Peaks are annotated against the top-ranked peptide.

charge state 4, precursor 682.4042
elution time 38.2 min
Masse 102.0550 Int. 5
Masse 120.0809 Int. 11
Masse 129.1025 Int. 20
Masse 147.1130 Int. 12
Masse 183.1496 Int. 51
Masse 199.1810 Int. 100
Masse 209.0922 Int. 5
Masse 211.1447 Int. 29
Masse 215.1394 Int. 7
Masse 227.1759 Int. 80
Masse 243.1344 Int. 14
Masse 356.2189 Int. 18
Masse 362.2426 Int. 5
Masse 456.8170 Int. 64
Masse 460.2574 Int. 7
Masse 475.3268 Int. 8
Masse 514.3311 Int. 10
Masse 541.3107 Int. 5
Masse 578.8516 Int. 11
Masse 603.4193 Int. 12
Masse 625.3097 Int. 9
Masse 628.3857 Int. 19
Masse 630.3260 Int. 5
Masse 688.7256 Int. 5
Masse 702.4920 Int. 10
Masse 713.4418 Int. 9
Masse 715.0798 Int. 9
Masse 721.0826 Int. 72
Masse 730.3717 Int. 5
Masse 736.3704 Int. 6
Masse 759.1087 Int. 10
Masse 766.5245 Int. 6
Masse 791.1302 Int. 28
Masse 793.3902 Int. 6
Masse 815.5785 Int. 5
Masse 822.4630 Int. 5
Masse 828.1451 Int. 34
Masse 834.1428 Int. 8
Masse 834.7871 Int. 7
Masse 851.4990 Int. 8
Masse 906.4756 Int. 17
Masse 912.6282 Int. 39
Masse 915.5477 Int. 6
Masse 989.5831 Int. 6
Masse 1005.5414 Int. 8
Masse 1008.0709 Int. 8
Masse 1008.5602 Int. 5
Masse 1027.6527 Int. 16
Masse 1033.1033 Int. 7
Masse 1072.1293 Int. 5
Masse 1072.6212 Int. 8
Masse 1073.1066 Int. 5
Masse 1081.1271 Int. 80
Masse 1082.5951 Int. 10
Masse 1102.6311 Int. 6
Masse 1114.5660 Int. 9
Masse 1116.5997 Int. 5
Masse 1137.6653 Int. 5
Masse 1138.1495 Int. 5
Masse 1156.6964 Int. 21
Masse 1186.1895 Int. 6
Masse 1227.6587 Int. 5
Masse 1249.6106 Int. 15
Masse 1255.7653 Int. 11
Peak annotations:
immonium E: 102.0550
immonium F: 120.0809
y1-H2O: 129.1025
y1: 147.1130
int PL-CO: 183.1496
a2: 199.1810
int PL: 211.1447
int LE-CO: 215.1394
b2: 227.1759
int LE: 243.1344
b3: 356.2189
y3: 362.2426
y8++: 456.8170
int PSFK: 460.2574
y4: 475.3268
y9++: 514.3311
y10++: 578.8516
y5: 603.4193
y11++: 628.3857
y18+++: 688.7256
y6: 702.4920
y13++: 713.4418
y19+++: 721.0826
int PSFKFE: 736.3704
y21+++: 791.1302
y7: 815.5785
y22+++: 834.1428
y15++: 851.4990
y8: 912.6282
y16++: 915.5477
y9: 1027.6527
y19++: 1081.1271
y20++: 1137.6653
y10: 1156.6964
y21++: 1186.1895
y11: 1255.7653
Peptide matches:
  ILEPLPSFKFEGIVEDPLVKLSKK: 99%
Intensity explained: 78%
Backbone bonds with an ion: 18 of 23
From protein: Tungsten-containing formylmethanofuran dehydrogenase 2 subunit C (fwdC, P0CW43)
Location: 212-235
Taxon: Methanococcus maripaludis
Order taken from the database: S7-F8, F10-E11, G12-I13, S22-K23

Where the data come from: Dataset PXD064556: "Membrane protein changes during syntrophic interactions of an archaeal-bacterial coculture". Species in the dataset: Nitratidesulfovibrio vulgaris str. Hildenborough and Methanococcus maripaludis S2. Sample details: treatment: monoculture; material: whole cells; medium: CCMA medium, anaerobic, 37 °C; time: stationary phase. Enzymatic digestion was performed using trypsin. Precursors were fragmented using HCD; instrument: Orbitrap Exploris 480.